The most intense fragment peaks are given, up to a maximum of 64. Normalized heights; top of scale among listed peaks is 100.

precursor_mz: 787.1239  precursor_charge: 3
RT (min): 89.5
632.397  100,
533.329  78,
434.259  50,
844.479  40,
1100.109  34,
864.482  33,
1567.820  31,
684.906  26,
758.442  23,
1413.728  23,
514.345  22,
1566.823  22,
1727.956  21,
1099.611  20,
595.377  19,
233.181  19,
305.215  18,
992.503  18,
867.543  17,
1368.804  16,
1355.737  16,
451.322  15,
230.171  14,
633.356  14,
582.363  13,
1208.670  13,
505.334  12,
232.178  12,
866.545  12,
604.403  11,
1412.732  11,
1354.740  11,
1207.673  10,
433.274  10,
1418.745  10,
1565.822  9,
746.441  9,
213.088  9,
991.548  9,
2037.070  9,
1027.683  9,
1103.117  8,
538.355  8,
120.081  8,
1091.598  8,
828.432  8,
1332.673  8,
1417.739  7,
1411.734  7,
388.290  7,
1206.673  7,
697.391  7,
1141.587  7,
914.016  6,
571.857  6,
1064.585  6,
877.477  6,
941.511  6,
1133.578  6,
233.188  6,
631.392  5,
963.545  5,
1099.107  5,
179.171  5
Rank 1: (tmtpro)-EVVPDFPEDK(tmtpro)GSK(tmtpro) 90%
Modifications: a TMTpro tag on the N-terminus, a TMTpro tag on K10 and a TMTpro tag on K13
Elemental formula: C88[13C]21H174N18[15N]6O32
Precursor mass error: +10.4 ppm
Explained intensity: 54%
Source protein: Microtubule-associated protein 1A (Map1a, Q9QYR6)
Organism: Mus musculus
Measured neutral mass: 2358.350 Da
What each peak is: {"imm. F": 120.081, "internal-PD": 213.088, "tag ion": 305.215, "b1": 434.259, "y1": 451.322, "a2": 505.334, "y4^2+": 514.345, "b2": 533.329, "y2": 538.355, "y5^2+": 571.857, "y3": 595.377, "a3": 604.403, "b3": 632.397, "y7^2+": 684.906, "y8^2+": 758.442, "b5": 844.479, "y10^2+": 864.482, "y11^2+": 914.016, "y12^2+": 963.545, "b6": 991.548, "y4": 1027.683, "b9": 1332.673, "y7": 1368.804, "y10": 1727.956}

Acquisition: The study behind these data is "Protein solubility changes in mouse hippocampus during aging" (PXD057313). The specimen is from Mus musculus. Conditions of this sample: run type: fraction series; material: hippocampus; fraction: 40. Peptides were generated by digestion with trypsin. Peptides were fragmented with HCD and the spectra were recorded on Orbitrap Exploris 480.